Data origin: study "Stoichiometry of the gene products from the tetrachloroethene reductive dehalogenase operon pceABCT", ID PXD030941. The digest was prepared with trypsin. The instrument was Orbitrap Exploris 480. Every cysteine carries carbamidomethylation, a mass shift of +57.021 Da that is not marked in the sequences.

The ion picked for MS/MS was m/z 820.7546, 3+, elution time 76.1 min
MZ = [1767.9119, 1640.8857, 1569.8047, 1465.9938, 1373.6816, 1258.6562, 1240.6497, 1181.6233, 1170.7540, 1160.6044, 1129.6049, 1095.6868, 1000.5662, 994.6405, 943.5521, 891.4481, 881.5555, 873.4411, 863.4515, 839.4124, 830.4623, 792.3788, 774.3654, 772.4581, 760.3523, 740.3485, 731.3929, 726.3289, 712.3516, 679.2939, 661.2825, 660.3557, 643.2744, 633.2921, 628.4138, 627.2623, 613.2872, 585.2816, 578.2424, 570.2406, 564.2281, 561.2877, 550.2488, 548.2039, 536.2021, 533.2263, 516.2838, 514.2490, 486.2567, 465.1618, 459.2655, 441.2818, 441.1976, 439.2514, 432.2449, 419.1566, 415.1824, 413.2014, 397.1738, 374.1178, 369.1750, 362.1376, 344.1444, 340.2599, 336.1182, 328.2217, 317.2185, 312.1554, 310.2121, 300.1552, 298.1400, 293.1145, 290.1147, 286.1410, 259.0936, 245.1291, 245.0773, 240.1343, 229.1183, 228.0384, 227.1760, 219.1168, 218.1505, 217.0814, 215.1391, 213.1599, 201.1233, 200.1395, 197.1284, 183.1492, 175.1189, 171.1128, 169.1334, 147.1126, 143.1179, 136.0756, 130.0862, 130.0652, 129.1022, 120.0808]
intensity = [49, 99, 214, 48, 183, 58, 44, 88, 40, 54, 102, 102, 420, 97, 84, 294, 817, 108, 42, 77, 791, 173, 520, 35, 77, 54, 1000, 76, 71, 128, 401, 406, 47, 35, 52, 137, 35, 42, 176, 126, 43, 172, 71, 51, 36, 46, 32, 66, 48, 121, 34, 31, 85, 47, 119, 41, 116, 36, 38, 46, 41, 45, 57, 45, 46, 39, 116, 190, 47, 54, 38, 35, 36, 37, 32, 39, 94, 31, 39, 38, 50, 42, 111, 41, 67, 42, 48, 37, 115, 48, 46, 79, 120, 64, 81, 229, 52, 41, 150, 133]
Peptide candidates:
#1 N[Deamidated]GYELTIVPVDEEGLVAVEDVAK (confidence 98%)
Mods: deamidation on N1
Theoretical neutral mass: 2459.2319 Da
Share of listed intensity explained: 72%
Bond coverage: 19 of 22
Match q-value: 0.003
Neutral mass: 2459.242 Da
Matched peaks: y1-H2O+ = 129.10; y1-NH3+ = 130.09; imm Y = 136.08; int GL-CO = 143.12; y1+ = 147.11; int VP-CO = 169.13; int GL = 171.11; int VP = 197.13; y2-H2O+ = 200.14; y2-NH3+ = 201.12; int IV = 213.16; int LT = 215.14; int DE-CO = 217.08; y2+ = 218.15; int VE = 229.12; int DE = 245.08; int EE = 259.09; int DVA = 286.14; int YE = 293.11; int EGL = 300.16; int IVP = 310.21; int PVD = 312.16; y3+ = 317.22; int LTI = 328.22; b3+ = 336.12; int VDE = 344.14; int DEE = 374.12; int AVED = 415.18; y4+ = 432.24; int PVDE = 441.20; b4+ = 465.16; a5+ = 550.25; y5+ = 561.29; int PVDEE = 570.24; b5+ = 578.24; int PVDEEG = 627.26; y6+ = 660.36; b6-H2O+ = 661.28; b6+ = 679.29; y7+ = 731.39; b7-H2O+ = 774.37; b7+ = 792.38; y8+ = 830.46; a8+ = 863.45; b8-H2O+ = 873.44; b8+ = 891.45; y9+ = 943.55; y10+ = 1000.57; y11+ = 1129.60; y12-H2O+ = 1240.65; y12+ = 1258.66; y13+ = 1373.68; y15+ = 1569.80